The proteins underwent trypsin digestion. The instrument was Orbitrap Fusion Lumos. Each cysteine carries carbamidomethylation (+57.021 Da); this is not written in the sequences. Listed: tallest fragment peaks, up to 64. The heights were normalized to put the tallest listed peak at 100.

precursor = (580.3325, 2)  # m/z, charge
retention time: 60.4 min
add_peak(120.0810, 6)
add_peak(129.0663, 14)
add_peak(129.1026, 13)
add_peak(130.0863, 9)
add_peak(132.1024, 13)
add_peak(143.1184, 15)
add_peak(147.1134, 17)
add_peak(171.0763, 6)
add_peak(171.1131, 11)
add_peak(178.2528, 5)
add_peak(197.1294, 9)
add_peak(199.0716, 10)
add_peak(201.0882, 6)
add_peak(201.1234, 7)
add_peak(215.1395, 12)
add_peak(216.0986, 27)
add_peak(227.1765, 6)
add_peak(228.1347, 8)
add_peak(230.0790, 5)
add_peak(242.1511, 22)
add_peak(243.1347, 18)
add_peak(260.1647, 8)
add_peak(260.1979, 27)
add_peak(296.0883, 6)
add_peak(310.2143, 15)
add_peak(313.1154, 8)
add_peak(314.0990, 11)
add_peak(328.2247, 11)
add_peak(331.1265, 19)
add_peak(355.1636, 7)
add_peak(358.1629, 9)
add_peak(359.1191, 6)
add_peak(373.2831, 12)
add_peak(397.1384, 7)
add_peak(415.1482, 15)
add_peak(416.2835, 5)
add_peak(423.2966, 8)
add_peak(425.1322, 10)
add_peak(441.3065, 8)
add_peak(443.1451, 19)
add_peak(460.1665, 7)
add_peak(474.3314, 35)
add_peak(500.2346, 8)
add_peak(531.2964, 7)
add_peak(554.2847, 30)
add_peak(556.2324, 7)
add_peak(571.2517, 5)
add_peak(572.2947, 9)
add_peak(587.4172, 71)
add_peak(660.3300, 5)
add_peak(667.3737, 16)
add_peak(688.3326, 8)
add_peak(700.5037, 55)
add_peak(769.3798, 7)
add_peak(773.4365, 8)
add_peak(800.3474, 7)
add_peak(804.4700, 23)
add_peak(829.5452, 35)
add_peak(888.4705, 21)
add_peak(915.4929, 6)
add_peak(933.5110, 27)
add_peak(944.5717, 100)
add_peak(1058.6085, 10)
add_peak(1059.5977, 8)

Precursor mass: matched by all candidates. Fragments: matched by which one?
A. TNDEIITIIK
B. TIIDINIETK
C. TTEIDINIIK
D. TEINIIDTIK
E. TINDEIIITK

Answer: A, TNDEIITIIK. Matches among the b and y ions: 12 for A, 4 for B, 4 for C, 3 for D and 5 for E.

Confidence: near certain
Fragment ions:
y8: 944.5717
y5: 587.4172
y6: 700.5037
y4: 474.3314
y7: 829.5452
y2: 260.1979
b2: 216.0986
b4-NH3: 443.1451
b3: 331.1265
internal EI: 243.1347
y1: 147.1134
internal IIT-H2O: 310.2143
y1-H2O: 129.1026
y3: 373.2831
internal IT: 215.1395
b3-NH3: 314.0990
internal IIT: 328.2247
y9: 1058.6085
b2-NH3: 199.0716
internal DEI: 358.1629
y1-NH3: 130.0863
internal IT-H2O: 197.1294
internal IITI: 441.3065
b3-H2O: 313.1154
b4: 460.1665
b7-H2O: 769.3798
b5-NH3: 556.2324
internal II: 227.1765
internal NDE: 359.1191
internal ND: 230.0790